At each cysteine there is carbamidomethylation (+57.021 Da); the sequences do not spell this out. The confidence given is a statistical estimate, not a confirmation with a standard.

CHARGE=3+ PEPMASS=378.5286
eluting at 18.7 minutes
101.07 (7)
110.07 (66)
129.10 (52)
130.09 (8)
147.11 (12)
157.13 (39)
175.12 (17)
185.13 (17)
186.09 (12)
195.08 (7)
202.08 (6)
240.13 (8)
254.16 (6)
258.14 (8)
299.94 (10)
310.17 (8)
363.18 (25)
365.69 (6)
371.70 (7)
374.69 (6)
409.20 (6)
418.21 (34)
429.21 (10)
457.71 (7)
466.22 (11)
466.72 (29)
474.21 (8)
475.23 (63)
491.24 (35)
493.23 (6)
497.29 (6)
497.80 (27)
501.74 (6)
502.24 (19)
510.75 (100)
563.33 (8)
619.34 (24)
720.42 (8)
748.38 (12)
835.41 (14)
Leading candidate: LANSEKQGMR (near certain, 99%)
Mods: none; Monoisotopic mass: 1132.5659 Da; Precursor error: -1.7 ppm; Cleavages seen: 8 of 9; Protein match: Focal adhesion kinase 1 (PTK2, Q05397); Protein positions: 376-385; Measured neutral mass: 1132.564 Da
Marked peaks: immonium Q = 101.07, a2+ = 157.13, y1+ = 175.12, b2+ = 185.13, internal AN = 186.09, internal NS = 202.08, internal EK-H2O = 240.13, internal EK = 258.14, y5++ = 310.17, y3+ = 363.18, y6-H2O++ = 365.69, y6++ = 374.69, y7-H2O++ = 409.20, y7++ = 418.21, y8-H2O++ = 466.22, y8-NH3++ = 466.72, y4-NH3+ = 474.21, y8++ = 475.23, y4+ = 491.24, y9-H2O++ = 501.74, y9-NH3++ = 502.24, y9++ = 510.75, y5+ = 619.34, y6+ = 748.38, y7+ = 835.41

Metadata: The specimen is from Homo sapiens. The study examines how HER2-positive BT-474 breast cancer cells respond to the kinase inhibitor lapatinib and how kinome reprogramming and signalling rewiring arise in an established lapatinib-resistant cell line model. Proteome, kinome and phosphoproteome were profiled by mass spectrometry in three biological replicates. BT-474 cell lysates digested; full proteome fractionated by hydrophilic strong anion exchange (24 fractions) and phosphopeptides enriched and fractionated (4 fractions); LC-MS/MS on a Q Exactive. Sample details: material: cultured breast cancer cells. For digestion, trypsin was used. The fragments were produced by HCD.